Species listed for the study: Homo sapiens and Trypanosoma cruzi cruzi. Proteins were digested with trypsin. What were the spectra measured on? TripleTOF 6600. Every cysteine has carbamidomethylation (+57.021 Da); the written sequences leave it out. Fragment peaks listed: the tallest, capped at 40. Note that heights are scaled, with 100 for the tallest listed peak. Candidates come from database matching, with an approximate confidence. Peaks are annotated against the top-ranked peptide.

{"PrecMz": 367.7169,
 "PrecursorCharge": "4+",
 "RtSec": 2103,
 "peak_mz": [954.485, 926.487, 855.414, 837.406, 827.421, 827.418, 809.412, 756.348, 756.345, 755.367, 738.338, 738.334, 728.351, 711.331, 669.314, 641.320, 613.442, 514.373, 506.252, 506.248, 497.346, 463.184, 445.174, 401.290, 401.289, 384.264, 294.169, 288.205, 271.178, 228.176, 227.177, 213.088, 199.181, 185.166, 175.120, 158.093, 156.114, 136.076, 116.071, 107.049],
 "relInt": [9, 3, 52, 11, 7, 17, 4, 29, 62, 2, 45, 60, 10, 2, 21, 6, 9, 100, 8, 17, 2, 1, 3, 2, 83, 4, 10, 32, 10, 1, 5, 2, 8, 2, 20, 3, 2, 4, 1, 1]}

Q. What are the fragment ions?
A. 136.076 imm. Y | 158.093 y1-NH3 | 175.120 y1 | 199.181 int. LL-CO | 213.088 int. PD | 227.177 int. LL | 271.178 y2-NH3 | 288.205 y2 | 294.169 b2 | 384.264 y3-NH3 | 401.289 y3 | 463.184 int. PDYS | 497.346 y4-NH3 | 506.248 b4 | 514.373 y4 | 613.442 y5 | 641.320 a5 | 669.314 b5 | 728.351 a6 | 738.334 b6-H2O | 756.345 b6 | 827.421 a7 | 837.406 b7-H2O | 855.414 b7 | 926.487 a8 | 954.485 b8

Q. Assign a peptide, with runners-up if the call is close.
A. RHPDYSVVLLLR, near certain